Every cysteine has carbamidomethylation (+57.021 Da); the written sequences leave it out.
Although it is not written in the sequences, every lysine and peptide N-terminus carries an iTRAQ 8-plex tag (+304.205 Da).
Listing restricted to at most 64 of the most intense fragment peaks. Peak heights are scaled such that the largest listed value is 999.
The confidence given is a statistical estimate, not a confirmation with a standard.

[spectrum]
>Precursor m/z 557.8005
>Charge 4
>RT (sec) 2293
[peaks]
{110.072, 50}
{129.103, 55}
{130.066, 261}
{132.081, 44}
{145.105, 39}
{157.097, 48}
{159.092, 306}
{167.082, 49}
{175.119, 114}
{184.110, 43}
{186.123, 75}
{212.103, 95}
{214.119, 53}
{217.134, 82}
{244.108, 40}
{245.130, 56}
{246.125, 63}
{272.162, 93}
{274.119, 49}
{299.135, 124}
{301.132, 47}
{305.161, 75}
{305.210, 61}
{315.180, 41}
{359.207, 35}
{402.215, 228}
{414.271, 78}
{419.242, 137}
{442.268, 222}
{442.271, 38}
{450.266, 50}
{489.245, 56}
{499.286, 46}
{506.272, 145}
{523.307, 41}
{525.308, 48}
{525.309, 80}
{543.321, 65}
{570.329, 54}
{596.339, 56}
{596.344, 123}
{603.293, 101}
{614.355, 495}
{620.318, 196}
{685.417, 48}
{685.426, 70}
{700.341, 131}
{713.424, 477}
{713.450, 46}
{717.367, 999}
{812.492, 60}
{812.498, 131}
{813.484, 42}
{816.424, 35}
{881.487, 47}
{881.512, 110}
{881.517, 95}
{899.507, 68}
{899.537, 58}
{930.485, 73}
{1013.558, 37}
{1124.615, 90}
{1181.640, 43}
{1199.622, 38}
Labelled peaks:
717.37	y6
614.36	b3
713.42	b4
159.09	imm. W
402.22	y3-NH3
620.32	y5
506.27	y4
419.24	y3
700.34	y6-NH3
299.14	PNS internal
596.34	b3-H2O
175.12	y1
881.51	b6-H2O
603.29	y5-NH3
212.10	PN internal
272.16	b2++
1124.62	b8-H2O
525.31	b2-H2O
414.27	a1
186.12	VN-CO internal
305.16	y2-NH3
930.49	y8
685.43	a4
543.32	b2
246.13	SW-CO internal
305.21	tag ion
812.49	b5
899.54	b6
245.13	y4-NH3++
489.25	y4-NH3
129.10	GV-CO internal
214.12	VN internal
110.07	imm. H
450.27	b6++
274.12	SW internal
157.10	GV internal
301.13	WGG internal
1181.64	b9-H2O
244.11	WG internal
442.27	b1
Proposed sequence: HTAVVSWGGVNVPNSPFR, 99%
Formula: C94[13C]7H154N29[15N]O27
Calculated mass: 2227.1805 Da
Backbone bonds with an ion: 12 of 17
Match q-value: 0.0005
Residues the ladder does not order: W7-V10, N11-V12, P16-F17

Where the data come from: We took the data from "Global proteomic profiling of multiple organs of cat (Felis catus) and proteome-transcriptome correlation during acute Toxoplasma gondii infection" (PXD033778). The sample under study is from Felis catus. Sample conditions: time: 7 days post-infection. Enzyme: trypsin. MS used: TripleTOF 5600.